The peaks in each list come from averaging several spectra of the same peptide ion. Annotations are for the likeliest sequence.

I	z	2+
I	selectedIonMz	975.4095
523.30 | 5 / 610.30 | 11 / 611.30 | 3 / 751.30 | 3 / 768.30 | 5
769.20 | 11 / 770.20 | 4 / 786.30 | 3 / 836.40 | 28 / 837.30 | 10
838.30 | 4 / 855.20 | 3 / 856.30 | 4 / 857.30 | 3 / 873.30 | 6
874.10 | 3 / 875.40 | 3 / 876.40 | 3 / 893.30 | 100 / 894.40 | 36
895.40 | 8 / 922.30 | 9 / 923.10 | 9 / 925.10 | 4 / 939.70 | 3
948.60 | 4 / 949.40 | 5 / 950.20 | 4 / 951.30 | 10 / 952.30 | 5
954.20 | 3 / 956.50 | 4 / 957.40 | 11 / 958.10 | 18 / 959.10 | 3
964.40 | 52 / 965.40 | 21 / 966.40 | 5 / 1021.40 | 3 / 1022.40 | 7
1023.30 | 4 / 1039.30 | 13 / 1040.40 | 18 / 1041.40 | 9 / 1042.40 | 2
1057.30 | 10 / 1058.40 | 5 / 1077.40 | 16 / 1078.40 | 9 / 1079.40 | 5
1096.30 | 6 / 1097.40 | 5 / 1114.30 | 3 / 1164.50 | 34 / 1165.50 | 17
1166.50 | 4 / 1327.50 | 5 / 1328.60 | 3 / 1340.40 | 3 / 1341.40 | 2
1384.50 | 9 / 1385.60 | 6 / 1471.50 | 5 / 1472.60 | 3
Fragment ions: 523.30 = y_4; 610.30 = y_5; 611.30 = y_5 13C; 768.30 = b_7-H2O; 769.20 = b_7-NH3; 770.20 = b_7-NH3 13C; 786.30 = b_7; 836.40 = y_7; 837.30 = y_7 13C; 855.20 = b_8-H2O; 856.30 = b_8-NH3; 857.30 = b_8-NH3 13C; 873.30 = b_8; 875.40 = y_8-H2O; 893.30 = y_8; 894.40 = y_8 13C; 964.40 = y_9; 965.40 = y_9 13C; 1039.30 = b_10-H2O; 1040.40 = b_10-NH3; 1041.40 = b_10-NH3 13C; 1057.30 = b_10; 1058.40 = b_10 13C; 1077.40 = y_10; 1078.40 = y_10 13C; 1096.30 = b_11-H2O; 1114.30 = b_11; 1164.50 = y_11; 1165.50 = y_11 13C; 1327.50 = y_12; 1328.60 = y_12 13C; 1340.40 = b_13; 1341.40 = b_13 13C; 1384.50 = y_13; 1385.60 = y_13 13C; 1471.50 = y_14; 1472.60 = y_14 13C
Likeliest peptide: FGC[Carbamidomethyl]NSGYSLAGPESSTC[Carbamidomethyl]R
Est. probability: 99%
Modifications: carbamidomethylation on C3 and carbamidomethylation on C17; Chemical formula: C79H120N24O30S2; Calculated monoisotopic mass: 1948.8044 Da; Intensity explained: 76%; Bonds covered: 10 of 17; Order not fixed by the main ion series: F1-N4, P12-E13, S15-R18

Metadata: The sample derives from Rattus norvegicus. The experiment used CID for fragmentation. Fragment tolerance: 0.5 m/z.